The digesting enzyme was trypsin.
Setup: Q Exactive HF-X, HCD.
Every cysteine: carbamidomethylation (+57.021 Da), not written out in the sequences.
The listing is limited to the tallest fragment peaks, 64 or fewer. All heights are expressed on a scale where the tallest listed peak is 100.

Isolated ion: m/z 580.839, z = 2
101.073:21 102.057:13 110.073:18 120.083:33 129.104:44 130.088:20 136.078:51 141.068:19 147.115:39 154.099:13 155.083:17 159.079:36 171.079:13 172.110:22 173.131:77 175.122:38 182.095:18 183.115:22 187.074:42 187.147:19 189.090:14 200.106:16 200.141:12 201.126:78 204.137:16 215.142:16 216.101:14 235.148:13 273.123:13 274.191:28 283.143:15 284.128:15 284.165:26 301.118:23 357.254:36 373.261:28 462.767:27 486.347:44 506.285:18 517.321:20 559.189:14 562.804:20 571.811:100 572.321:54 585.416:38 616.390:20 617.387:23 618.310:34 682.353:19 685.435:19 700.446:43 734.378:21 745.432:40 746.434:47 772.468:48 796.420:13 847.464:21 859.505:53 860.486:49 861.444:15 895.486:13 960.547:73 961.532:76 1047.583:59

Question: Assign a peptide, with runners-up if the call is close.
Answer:
- ISTSSITNPIK - 99%

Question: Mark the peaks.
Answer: 147.115: y1, 357.254: y3, 685.435: y6, 772.468: y7, 859.505: y8, 960.547: y9, 1047.583: y10, 201.126: b2, 129.104: y1-H2O, 130.088: y1-NH3, 183.115: b2-H2O, 284.165: b3-H2O, 173.131: a2, 572.321: prec-NH3²⁺
Likely interfering peptide: QATCDVLVVR, charge 2, m/z 580.82; its peaks: 175.122: y1, 200.106: b2, 274.191: y2, 373.261: y3, 486.347: y4, 585.416: y5, 700.446: y6, 961.532: y8